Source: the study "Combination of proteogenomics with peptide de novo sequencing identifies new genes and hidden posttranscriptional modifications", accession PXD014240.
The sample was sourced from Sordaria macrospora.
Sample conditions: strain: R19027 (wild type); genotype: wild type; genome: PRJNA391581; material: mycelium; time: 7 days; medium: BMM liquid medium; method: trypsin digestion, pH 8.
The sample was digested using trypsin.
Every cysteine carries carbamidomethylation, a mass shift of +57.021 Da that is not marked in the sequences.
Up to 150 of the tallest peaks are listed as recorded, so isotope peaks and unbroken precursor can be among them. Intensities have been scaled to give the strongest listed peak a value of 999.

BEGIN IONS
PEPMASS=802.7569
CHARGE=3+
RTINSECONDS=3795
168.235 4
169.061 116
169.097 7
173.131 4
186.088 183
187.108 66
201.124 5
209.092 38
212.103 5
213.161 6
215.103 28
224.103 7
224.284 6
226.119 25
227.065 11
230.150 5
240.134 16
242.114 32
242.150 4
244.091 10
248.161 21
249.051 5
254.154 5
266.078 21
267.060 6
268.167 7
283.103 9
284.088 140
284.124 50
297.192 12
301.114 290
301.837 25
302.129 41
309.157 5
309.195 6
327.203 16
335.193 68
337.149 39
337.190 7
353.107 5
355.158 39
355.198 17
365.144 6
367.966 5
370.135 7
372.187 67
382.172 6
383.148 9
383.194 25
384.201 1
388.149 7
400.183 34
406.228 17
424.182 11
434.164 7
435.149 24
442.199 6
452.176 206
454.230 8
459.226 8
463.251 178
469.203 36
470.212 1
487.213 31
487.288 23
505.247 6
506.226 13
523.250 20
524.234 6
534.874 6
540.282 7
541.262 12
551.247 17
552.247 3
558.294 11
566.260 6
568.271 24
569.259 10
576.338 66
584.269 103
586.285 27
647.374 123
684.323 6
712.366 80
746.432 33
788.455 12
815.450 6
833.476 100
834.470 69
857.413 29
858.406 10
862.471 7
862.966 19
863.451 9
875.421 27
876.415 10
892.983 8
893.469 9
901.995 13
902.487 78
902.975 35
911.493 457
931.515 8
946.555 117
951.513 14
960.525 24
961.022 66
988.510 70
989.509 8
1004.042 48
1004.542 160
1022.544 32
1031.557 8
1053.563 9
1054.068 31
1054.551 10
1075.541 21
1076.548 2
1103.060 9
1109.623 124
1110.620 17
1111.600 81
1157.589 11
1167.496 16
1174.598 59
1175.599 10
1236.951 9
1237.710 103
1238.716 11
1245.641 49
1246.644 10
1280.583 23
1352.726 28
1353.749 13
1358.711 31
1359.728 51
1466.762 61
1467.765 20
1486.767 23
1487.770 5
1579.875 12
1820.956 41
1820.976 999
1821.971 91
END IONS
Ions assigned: 248.161: y2+, 335.193: y3+, 406.228: y4+, 463.251: y5+, 576.338: y6+, 647.374: y7+, 746.432: y8+, 833.476: y9+, 946.555: y10+, 1109.623: y11+, 1237.710: y12+, 1352.726: y13+, 1579.875: y15+, 862.471: y17++, 1820.976: y18+, 960.525: y19++, 1004.042: y20++, 1053.563: y21++, 186.088: b2+, 301.114: b3+, 400.183: b4+, 487.213: b5+, 586.285: b6+, 230.150: y2-H2O+, 815.450: y9-H2O+, 901.995: y18-H2O++, 902.487: y18-NH3++, 951.513: y19-H2O++, 169.061: b2-NH3+, 283.103: b3-H2O+, 284.088: b3-NH3+, 382.172: b4-H2O+, 469.203: b5-H2O+, 568.271: b6-H2O+, 569.259: b6-NH3+, 372.187: a4+, 169.097: internal VS-H2O, 187.108: internal VS, 201.124: internal SL, 215.103: internal DV, 224.103: internal PGS-H2O, 242.114: internal PGS, 242.150: internal AIG, 244.091: internal QD, 355.198: internal PGSL, 584.269: internal PGSLND, 1110.620: y11+ iso1, 1238.716: y12+ iso1, 1821.971: y18+ iso1
Suggested sequence: GQDVSVPGSLNDKYLSVAIGASTK
P(correct): 0.99
PTMs: none
Molecular formula: C104H172N28O37
Calculated mass: 2405.2438 Da
Bonds covered: 19 of 23
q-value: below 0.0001
Protein match: APP protein (app, Q50JB7)
Protein positions: 28-51
Protein's organism: Sordaria macrospora
Neutral mass: 2405.249 Da
Order taken from the database: G1-Q2, G8-S9, L10-N11, T23-K24